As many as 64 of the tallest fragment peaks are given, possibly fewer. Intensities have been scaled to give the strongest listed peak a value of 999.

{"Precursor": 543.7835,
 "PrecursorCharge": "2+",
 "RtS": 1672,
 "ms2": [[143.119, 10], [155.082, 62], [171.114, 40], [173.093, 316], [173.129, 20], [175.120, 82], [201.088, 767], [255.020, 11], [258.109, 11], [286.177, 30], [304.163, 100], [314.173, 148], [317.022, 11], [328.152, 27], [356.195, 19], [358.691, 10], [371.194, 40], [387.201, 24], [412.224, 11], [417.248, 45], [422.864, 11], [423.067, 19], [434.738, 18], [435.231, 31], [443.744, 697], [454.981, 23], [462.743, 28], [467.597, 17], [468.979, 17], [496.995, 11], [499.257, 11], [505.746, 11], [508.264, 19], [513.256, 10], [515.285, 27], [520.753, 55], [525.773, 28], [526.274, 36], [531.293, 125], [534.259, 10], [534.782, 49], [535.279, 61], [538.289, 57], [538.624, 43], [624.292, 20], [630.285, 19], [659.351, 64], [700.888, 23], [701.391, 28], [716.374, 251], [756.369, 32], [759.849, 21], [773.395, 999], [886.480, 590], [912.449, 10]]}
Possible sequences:
1. AELGGQNLER (prob. 99%)
Elemental formula: C44H75N15O17 | Calculated mass: 1085.5465 Da | Precursor mass error: +5.4 ppm | Intensity explained: 87% | Source protein: Break repair meiotic recombinase recruitment factor 1 (BRME1, Q0VDD7) | Position in protein: 459-468 | Protein's organism: Homo sapiens | Measured neutral mass: 1085.552 Da
Peak identities: 143.119 internal LG-CO, 171.114 internal LG, 173.093 a2, 175.120 y1, 201.088 b2, 286.177 a3, 304.163 y2, 314.173 b3, 356.195 internal QNL, 358.691 y6 2+, 371.194 b4, 387.201 y7 2+, 417.248 y3, 434.738 y8-H2O 2+, 435.231 y8-NH3 2+, 443.744 y8 2+, 499.257 y9-H2O 2+, 508.264 y9 2+, 531.293 y4, 534.782 precursor-H2O 2+, 535.279 precursor-H2O 2+ isotope, 659.351 y5, 716.374 y6, 756.369 y7-NH3, 773.395 y7, 886.480 y8, 912.449 b9

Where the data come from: Source organism: Homo sapiens. The experiment used HCD for fragmentation.